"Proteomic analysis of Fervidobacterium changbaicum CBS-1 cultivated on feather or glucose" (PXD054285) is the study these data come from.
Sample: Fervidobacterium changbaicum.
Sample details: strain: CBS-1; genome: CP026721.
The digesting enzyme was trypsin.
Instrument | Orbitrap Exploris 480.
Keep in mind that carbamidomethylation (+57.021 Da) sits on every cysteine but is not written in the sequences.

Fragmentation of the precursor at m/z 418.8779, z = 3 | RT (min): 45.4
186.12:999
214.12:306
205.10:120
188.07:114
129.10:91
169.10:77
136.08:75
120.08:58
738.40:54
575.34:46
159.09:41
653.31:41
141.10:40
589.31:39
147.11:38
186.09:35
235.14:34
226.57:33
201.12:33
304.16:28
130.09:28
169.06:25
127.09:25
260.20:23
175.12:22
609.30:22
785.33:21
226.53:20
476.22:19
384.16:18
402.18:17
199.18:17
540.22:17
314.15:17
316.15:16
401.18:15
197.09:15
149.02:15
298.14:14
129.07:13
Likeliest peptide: VEIKYEWCK (strong)
Organism: Fervidobacterium changbaicum
Stretches of unproven order: V1-K4, Y5-C8
Assigned peaks: 129.10 y1-H2O, 136.08 Y immonium, 159.09 W immonium, 147.11 y1, 201.12 a2, 130.09 y1-NH3, 785.33 y5, 384.16 y5-H2O^2+